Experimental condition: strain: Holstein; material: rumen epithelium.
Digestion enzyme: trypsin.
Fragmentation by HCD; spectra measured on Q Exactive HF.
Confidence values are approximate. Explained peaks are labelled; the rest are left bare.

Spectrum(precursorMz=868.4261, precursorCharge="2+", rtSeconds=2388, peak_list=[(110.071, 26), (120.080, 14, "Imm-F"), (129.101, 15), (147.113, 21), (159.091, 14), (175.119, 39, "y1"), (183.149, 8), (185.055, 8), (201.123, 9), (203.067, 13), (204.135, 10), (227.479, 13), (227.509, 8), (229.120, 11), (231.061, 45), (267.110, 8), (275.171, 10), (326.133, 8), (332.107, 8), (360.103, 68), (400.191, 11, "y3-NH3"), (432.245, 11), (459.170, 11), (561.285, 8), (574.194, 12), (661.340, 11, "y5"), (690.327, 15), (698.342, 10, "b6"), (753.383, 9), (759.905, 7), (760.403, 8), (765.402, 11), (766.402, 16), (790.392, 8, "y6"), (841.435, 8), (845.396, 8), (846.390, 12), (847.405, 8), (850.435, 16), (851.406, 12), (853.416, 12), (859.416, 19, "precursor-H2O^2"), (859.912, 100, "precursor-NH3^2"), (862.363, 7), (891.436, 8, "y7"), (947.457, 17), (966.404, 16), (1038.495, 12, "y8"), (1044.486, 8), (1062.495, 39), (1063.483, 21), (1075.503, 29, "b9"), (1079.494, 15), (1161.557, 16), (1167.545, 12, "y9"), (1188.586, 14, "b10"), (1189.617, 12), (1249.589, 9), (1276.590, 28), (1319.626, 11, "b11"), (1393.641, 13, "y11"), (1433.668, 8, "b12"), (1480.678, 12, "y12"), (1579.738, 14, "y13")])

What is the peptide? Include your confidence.
RVSPEEFTEIMNQR
ID confidence: 99%